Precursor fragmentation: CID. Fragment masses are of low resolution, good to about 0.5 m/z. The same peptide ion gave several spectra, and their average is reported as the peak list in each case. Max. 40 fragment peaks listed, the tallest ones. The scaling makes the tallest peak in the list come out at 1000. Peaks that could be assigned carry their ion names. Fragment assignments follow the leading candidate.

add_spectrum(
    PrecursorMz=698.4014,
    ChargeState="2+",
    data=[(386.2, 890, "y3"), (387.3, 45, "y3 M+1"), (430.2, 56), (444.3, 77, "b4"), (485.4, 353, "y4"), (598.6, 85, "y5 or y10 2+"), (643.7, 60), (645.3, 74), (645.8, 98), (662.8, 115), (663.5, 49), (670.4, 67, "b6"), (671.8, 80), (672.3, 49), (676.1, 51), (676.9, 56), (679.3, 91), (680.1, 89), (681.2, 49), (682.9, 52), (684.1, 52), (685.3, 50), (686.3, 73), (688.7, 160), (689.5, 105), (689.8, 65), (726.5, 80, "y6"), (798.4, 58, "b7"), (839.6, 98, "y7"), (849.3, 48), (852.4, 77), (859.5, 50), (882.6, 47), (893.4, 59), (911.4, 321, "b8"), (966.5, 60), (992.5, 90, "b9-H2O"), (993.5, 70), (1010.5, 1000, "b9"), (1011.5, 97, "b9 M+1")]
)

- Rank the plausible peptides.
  {"VTDQILQLVPNR": 0.99}

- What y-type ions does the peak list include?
  y3, y4, y6 and y7.

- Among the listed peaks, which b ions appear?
  b4, b6, b7, b8 and b9.

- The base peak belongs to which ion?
  What appears at m/z 1010.5 is b9, namely the first 9 residues (VTDQILQLV), charge 1+.

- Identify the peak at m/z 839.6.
  The peak at m/z 839.6 is assigned to y7, which represents the last 7 residues (LQLVPNR), charge 1+.